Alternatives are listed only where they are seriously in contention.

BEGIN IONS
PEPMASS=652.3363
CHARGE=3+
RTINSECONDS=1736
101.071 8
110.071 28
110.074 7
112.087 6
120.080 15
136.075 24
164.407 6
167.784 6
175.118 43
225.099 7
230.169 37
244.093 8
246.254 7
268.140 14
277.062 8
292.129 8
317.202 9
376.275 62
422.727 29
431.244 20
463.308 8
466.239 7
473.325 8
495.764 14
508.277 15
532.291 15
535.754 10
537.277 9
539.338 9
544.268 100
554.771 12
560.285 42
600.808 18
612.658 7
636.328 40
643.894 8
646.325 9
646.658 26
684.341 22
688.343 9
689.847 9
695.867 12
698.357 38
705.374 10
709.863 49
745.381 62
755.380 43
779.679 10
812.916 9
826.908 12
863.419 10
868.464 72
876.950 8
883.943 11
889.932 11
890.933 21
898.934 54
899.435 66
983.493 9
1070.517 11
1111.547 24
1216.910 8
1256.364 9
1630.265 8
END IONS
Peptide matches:
#1 [+229.1629]-SNEQRQDIAFAYQR (99%)
Mass error: +0.6 ppm
Matched intensity: 65%
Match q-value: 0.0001
Source protein: Annexin (ANXA2, A0ABI8A2I2)
Location: 92-105
Protein's organism: Felis catus
Labelled peaks: [(175.118, "y1"), (466.239, "y3"), (537.277, "y4"), (684.341, "y5"), (755.380, "y6"), (868.464, "y7"), (983.493, "y8"), (1111.547, "y9"), (698.357, "y11 2+"), (317.202, "b1"), (431.244, "b2"), (560.285, "b3"), (688.343, "b4"), (422.727, "b5 2+"), (544.268, "b7 2+"), (600.808, "b8 2+"), (636.328, "b9 2+"), (709.863, "b10 2+"), (745.381, "b11 2+"), (826.908, "b12 2+"), (890.933, "b13 2+"), (689.847, "y11-NH3 2+"), (535.754, "b7-NH3 2+"), (532.291, "a3"), (646.325, "parent-H2O 3+"), (646.658, "parent-NH3 3+"), (244.093, "int(NE)"), (292.129, "int(YQ)"), (101.071, "imm. Q"), (112.087, "imm. R-NH3"), (120.080, "imm. F"), (136.075, "imm. Y"), (230.169, "whole tag")]

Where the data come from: Species sampled: Felis catus. Conditions of this sample: material: kidney medulla. Proteins were cut into peptides with trypsin. The data come from Orbitrap Fusion Lumos.